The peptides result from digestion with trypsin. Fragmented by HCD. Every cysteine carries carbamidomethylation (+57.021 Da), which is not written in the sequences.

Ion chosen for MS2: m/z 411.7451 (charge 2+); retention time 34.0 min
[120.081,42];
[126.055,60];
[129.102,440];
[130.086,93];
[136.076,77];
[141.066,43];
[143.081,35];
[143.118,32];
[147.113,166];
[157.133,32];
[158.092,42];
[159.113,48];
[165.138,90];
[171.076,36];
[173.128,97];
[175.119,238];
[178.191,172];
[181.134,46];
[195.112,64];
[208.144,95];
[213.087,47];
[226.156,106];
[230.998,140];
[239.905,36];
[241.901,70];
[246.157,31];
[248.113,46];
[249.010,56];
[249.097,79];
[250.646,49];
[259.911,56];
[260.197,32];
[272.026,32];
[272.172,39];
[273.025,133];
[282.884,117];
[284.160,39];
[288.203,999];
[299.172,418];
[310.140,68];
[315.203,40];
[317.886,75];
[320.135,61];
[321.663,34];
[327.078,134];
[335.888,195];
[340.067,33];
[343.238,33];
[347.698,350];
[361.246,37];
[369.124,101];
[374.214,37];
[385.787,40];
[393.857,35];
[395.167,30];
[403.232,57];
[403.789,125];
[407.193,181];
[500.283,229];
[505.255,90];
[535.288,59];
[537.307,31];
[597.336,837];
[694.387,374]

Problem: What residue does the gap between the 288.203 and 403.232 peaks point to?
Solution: Spacing 115.029 -> aspartate (D), residue mass 115.027.

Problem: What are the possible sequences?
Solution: KPPPDIR (99%)

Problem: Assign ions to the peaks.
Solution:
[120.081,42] unknown;
[126.055,60] unknown;
[129.102,440] unknown;
[130.086,93] unknown;
[136.076,77] unknown;
[141.066,43] unknown;
[143.081,35] unknown;
[143.118,32] unknown;
[147.113,166] unknown;
[157.133,32] unknown;
[158.092,42] y1-NH3;
[159.113,48] unknown;
[165.138,90] unknown;
[171.076,36] unknown;
[173.128,97] unknown;
[175.119,238] y1;
[178.191,172] unknown;
[181.134,46] unknown;
[195.112,64] int. PP;
[208.144,95] b2-H2O;
[213.087,47] int. PD;
[226.156,106] b2;
[230.998,140] unknown;
[239.905,36] unknown;
[241.901,70] unknown;
[246.157,31] unknown;
[248.113,46] unknown;
[249.010,56] unknown;
[249.097,79] unknown;
[250.646,49] y4++;
[259.911,56] unknown;
[260.197,32] unknown;
[272.026,32] unknown;
[272.172,39] unknown;
[273.025,133] unknown;
[282.884,117] unknown;
[284.160,39] unknown;
[288.203,999] y2;
[299.172,418] y5++;
[310.140,68] int. PPD;
[315.203,40] unknown;
[317.886,75] unknown;
[320.135,61] unknown;
[321.663,34] unknown;
[327.078,134] unknown;
[335.888,195] unknown;
[340.067,33] unknown;
[343.238,33] unknown;
[347.698,350] y6++;
[361.246,37] unknown;
[369.124,101] unknown;
[374.214,37] unknown;
[385.787,40] unknown;
[393.857,35] unknown;
[395.167,30] unknown;
[403.232,57] y3;
[403.789,125] unknown;
[407.193,181] int. PPPD;
[500.283,229] y4;
[505.255,90] unknown;
[535.288,59] b5;
[537.307,31] unknown;
[597.336,837] y5;
[694.387,374] y6

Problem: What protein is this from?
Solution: C4b-binding protein alpha chain (C4BPA, P04003), residues 176 to 182.

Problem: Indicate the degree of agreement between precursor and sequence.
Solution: A theoretical m/z of 411.7452 puts the error at -0.4 ppm.

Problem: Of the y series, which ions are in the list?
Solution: y1, y2, y3, y4, y5 and y6.

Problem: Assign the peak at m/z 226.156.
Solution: The ion observed at m/z 226.156 is b2. It represents the first 2 residues (KP), charge 1+.